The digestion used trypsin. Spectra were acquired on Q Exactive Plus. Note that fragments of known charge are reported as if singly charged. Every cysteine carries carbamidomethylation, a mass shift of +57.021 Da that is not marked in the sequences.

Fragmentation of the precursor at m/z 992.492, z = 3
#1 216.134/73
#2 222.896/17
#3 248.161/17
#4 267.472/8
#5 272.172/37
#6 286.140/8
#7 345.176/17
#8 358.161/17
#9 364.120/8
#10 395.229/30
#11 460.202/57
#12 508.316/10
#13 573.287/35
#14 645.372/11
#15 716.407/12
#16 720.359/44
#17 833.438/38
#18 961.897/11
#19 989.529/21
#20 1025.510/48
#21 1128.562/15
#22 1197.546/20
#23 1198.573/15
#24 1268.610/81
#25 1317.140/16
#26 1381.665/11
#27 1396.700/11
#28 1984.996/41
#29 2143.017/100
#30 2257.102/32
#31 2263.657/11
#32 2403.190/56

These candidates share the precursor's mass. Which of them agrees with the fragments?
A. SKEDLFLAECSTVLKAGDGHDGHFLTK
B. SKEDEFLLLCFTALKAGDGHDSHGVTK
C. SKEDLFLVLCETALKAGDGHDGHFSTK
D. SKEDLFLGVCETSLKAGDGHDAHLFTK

SKEDLFLGVCETSLKAGDGHDAHLFTK, labeled D. Matching b and y ions: 12 for A, 4 for B, 10 for C and 19 for D.

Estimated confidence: very strong, 99%
Fragment annotation: y2 248.16; y3 395.23; y4 508.32; y5 645.37; y6 716.41; y9 1025.51; y11 1197.55; y12 1268.61; y13 1396.70; y20 2143.02; y21(2+) 1128.56; y22 2403.19; b2 216.13; b3 345.18; b4 460.20; b5 573.29; b6 720.36; b7 833.44; b9 989.53; int. EDL 358.16